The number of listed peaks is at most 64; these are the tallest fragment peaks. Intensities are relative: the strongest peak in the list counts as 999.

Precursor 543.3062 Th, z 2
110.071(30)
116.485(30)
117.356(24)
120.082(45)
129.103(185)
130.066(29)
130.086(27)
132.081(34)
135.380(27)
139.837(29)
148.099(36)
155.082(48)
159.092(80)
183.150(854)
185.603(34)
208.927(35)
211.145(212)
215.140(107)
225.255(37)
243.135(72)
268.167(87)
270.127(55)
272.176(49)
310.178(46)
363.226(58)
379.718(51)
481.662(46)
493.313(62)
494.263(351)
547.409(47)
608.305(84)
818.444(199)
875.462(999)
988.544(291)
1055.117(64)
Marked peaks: 129.10 [y_1-H2O], 130.09 [y_1-NH3], 155.08 [int(GP)], 183.15 [a_2], 211.15 [b_2], 268.17 [b_3], 310.18 [y_2], 494.26 [y_4], 608.31 [y_5], 818.44 [y_7], 875.46 [y_8], 988.54 [y_9]
Call: PLGPLNPSYK
Reliability: very strong
Mods: none
Calculated monoisotopic mass: 1084.5917 Da
Intensity explained: 76%
Bond coverage: 6 of 9
Taxon: Homo sapiens
Precursor neutral mass: 1084.598 Da
Residues whose order the peaks leave open: P4-L5, P7-S8, Y9-K10

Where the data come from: Species sampled: Homo sapiens. Fragmented using HCD.